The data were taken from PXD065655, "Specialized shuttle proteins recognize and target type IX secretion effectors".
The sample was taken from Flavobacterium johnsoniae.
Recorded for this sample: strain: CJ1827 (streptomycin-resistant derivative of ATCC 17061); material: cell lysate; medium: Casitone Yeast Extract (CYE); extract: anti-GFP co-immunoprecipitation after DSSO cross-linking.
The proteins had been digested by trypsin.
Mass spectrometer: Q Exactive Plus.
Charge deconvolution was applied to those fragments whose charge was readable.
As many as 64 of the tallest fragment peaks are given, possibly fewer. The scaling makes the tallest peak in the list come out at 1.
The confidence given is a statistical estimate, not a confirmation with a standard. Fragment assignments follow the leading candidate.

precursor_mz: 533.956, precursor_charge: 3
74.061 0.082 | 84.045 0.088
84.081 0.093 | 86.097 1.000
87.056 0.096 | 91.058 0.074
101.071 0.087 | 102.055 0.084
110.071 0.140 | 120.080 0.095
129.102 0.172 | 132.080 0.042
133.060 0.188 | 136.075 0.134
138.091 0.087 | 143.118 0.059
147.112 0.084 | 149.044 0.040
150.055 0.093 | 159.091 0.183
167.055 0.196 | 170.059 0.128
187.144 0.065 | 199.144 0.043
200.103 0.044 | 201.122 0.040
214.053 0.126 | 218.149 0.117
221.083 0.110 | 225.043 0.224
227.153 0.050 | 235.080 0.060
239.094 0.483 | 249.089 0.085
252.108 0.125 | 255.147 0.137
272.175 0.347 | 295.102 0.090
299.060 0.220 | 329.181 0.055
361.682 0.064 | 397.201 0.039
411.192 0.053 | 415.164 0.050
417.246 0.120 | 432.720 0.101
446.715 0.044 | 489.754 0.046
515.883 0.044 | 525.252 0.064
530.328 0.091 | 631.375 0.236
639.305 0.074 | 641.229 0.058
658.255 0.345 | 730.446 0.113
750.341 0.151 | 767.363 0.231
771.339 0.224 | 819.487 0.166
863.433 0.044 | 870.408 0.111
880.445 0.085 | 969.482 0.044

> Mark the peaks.
y_1 (147.112); y_1 2+ (74.061); y_2 (218.149); y_4 (417.246); y_5 (530.328); y_6 (631.375); y_7 (730.446); b_2 (252.108); b_5 (658.255); b_6 (771.339); b_7 (870.408); b_8 (969.482); y_1-H2O (129.102); y_2-NH3 (201.122); y_3-NH3 (329.181); b_2-NH3 (235.080); b_5-NH3 (641.229); a_1 (87.056); immonium E-H2O (84.045); immonium K-NH3 (84.081); immonium L/I (86.097); immonium Q (101.071); immonium E (102.055); immonium H (110.071); immonium Y (136.075)

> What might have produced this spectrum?
NHYNELVVTLAQAK
ID confidence: 99%

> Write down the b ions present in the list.
b2, b5, b6, b7 and b8.

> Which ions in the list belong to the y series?
y1, y2, y4, y5, y6 and y7.

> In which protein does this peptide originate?
Alpha-glucosidase (BKM63_06980, A0A1J7CSI3), residues 112 to 125 (other genes whose proteins hold it: 1).

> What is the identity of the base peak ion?
m/z 86.097 corresponds to immonium L/I, i.e. the immonium ion of leucine or isoleucine.